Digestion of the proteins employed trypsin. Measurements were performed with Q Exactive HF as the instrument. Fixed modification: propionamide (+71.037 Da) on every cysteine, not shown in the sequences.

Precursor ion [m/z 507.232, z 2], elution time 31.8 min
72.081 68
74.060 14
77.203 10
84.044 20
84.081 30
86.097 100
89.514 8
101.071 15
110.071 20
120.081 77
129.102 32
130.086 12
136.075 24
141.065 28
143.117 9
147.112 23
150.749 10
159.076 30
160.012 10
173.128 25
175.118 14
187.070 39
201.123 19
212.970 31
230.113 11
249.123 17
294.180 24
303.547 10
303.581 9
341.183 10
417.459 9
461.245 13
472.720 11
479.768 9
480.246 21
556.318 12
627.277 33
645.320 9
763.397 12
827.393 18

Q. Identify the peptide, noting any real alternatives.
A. ADSLM[+15.9949]GEFK, 99%

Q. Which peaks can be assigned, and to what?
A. [(84.04, "Imm-E-H2O"), (84.08, "Imm-K-NH3"), (86.10, "Imm-L/I"), (120.08, "Imm-F"), (129.10, "y1-H2O"), (130.09, "y1-NH3"), (147.11, "y1"), (159.08, "a2"), (173.13, "int SL-CO"), (187.07, "b2"), (201.12, "int SL"), (294.18, "y2"), (480.25, "y4"), (627.28, "y5"), (763.40, "y7-CH4SO"), (827.39, "y7")]

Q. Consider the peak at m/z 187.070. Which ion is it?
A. That's b2 at m/z 187.070, in other words the first 2 residues (AD), charge 1+.

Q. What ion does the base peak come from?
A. The ion observed at m/z 86.097 is Imm-L/I. It represents the immonium ion of leucine or isoleucine.

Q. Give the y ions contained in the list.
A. y1, y2, y4, y5 and y7.